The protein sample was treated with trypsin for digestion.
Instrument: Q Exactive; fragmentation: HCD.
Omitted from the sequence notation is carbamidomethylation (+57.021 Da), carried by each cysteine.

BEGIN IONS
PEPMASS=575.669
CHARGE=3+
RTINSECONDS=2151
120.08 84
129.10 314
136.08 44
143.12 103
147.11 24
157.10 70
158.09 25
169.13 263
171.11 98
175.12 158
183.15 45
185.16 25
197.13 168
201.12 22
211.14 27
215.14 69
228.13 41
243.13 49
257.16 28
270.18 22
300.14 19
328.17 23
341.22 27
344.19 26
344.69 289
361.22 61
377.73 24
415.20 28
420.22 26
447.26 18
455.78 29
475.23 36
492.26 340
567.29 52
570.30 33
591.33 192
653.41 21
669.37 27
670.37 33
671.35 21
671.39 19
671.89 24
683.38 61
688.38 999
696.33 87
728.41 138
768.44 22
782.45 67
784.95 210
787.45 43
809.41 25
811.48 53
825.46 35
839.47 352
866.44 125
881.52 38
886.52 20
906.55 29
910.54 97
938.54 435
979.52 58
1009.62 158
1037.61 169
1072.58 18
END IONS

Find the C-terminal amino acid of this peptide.
Arginine, symbol R.

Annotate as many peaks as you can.
mz,ion
175.12,y1 +R
361.22,y3 +SV
492.26,y4 +M
591.33,y5 +V
688.38,y6 +P
344.69,y6^2
787.45,y7 +V
886.52,y8 +V
1072.58,y10 +GE
671.39,y12^2 +LR
728.41,y13^2 +N
784.95,y14^2 +I
157.10,b2 +GV
270.18,b3 +I
653.41,b6 +NLR
839.47,b8 +GE
938.54,b9 +V
1037.61,b10 +V
158.09,y1-NH3
257.16,y2-NH3
344.19,y3-NH3
475.23,y4-NH3
670.37,y6-H2O
671.35,y6-NH3
129.10,a2
811.48,a8
910.54,a9
1009.62,a10
169.13,int(VP-CO)
197.13,int(VP)
228.13,int(IN)
328.17,int(PVM)
341.22,int(INL)
415.20,int(PVMS)
671.89,y12^2 iso1

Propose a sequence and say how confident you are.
{"GVINLRGEVVPVMSVR": 0.99}

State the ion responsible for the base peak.
m/z 688.38 is y6: the last 6 residues (PVMSVR), charge 1+.